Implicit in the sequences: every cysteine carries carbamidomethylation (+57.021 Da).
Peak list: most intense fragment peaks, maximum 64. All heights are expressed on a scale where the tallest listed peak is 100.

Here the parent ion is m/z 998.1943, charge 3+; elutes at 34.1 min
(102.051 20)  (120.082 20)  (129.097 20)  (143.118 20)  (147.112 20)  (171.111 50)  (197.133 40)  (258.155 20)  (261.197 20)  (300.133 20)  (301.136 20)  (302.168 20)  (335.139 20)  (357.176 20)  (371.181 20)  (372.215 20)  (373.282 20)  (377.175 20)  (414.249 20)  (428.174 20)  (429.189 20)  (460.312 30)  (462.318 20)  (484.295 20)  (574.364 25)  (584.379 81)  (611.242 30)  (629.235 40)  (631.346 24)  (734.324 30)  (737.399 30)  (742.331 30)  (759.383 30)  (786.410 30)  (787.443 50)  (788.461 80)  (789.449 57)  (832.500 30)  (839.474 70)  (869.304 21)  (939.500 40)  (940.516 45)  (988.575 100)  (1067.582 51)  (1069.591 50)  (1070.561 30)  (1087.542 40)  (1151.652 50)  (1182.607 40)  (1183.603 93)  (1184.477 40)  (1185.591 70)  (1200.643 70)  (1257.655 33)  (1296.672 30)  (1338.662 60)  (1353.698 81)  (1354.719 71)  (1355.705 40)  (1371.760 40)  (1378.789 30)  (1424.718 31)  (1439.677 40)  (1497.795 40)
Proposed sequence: AVEALFRPSDLGLEAAGIDQTTYNSIIK
ID confidence: 90%
Mass error: +1.9 ppm | Intensity explained: 16% | Backbone bonds with an ion: 10 of 27 | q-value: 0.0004
Fragment ions:
* 147.112 = y1
* 373.282 = y3
* 460.312 = y4
* 574.364 = y5
* 939.500 = y8
* 1067.582 = y9
* 1182.607 = y10
* 171.111 = b2
* 631.346 = b6
* 787.443 = b7
* 143.118 = a2
* 120.082 = imm. F

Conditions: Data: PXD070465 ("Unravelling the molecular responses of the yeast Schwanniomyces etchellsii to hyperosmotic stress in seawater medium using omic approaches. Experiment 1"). The sample: organism: Schwanniomyces etchellsii; strain: CECT 11406; material: yeast cells. Protein cleavage by trypsin. The instrument in this experiment was TripleTOF 6600+.